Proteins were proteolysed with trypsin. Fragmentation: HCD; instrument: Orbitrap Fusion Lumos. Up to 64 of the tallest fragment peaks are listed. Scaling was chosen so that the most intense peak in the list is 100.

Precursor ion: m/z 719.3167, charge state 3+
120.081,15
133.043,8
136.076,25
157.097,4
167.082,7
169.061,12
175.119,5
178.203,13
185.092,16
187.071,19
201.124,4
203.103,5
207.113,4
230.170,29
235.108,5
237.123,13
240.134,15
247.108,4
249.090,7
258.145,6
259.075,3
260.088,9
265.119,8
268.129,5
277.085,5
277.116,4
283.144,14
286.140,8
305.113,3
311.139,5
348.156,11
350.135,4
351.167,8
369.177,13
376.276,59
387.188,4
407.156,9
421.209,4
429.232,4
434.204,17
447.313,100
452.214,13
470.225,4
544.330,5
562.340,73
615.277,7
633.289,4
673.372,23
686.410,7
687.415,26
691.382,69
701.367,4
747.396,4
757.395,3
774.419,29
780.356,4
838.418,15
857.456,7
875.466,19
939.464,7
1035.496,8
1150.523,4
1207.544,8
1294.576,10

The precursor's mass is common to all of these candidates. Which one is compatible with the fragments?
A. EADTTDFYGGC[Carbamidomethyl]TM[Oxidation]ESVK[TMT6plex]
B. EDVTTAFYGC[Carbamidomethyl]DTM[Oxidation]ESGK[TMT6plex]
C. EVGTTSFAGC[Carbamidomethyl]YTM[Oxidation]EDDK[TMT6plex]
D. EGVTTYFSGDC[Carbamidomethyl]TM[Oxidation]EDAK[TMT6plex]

EGVTTYFSGDC[Carbamidomethyl]TM[Oxidation]EDAK[TMT6plex] (D).

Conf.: 99%
Peak labels: 120.081: imm(F); 133.043: imm(C(cam)); 136.076: imm(Y); 157.097: GV internal; 169.061: b2-H2O+; 185.092: TT-H2O internal; 187.071: b2+; 201.124: VT internal; 203.103: TT internal; 207.113: FS-CO internal; 230.170: whole tag; 235.108: FS internal; 237.123: TY-CO internal; 247.108: TY-H2O internal; 249.090: TM[Oxidation] internal; 258.145: a3+; 259.075: M[Oxidation]E-H2O internal; 260.088: SGD internal; 265.119: TY internal; 268.129: b3-H2O+; 277.085: M[Oxidation]E internal; 283.144: YF-CO internal; 286.140: b3+; 311.139: YF internal; 369.177: b4-H2O+; 376.276: y1+; 387.188: b4+; 407.156: FSGD internal; 447.313: y2+; 470.225: b5-H2O+; 544.330: y3-H2O+; 562.340: y3+; 633.289: b6-H2O+; 673.372: y4-H2O+; 691.382: y4+; 774.419: y5-CH4SO+; 780.356: b7-H2O+; 838.418: y5+; 875.466: y6-CH4SO+; 939.464: y6+; 1035.496: y7-CH4SO+; 1150.523: y8-CH4SO+; 1207.544: y9-CH4SO+; 1294.576: y10-CH4SO+